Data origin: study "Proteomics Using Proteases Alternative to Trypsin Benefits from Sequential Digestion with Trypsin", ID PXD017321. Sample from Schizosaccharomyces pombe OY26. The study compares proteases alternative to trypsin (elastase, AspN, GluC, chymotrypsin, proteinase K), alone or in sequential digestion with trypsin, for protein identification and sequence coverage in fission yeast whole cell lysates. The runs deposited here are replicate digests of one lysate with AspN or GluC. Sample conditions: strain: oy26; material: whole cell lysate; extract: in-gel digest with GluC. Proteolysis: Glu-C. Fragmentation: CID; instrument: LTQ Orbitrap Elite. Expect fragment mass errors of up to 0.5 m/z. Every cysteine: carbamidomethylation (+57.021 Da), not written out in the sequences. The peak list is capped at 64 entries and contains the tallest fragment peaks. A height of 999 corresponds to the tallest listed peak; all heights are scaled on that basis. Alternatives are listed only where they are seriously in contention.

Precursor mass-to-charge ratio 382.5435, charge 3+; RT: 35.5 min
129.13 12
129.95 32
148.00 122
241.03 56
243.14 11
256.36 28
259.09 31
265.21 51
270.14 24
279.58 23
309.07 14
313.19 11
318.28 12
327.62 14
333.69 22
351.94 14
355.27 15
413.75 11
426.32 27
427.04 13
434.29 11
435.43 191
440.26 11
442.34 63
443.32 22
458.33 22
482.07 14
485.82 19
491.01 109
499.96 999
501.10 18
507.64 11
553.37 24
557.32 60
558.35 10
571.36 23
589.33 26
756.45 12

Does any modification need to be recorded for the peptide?
No reportable modification.

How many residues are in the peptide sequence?
10 residues long.

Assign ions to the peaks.
y1 = 148.00 | y2-H2O = 259.09 | b5-H2O 2+ = 270.14 | b8-H2O 2+ = 426.32 | b8 2+ = 435.43 | b4 = 458.33 | b9-H2O 2+ = 491.01 | b9 2+ = 499.96 | b5 = 557.32 | b5 iso1 = 558.35 | y5-H2O = 571.36 | y5 = 589.33

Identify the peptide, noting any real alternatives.
NKQSVKALEE
Est. probability: 99%

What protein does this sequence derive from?
Elongation factor 3 (tef3, O94489), residues 7 to 16.

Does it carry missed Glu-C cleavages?
n = 1; after E9.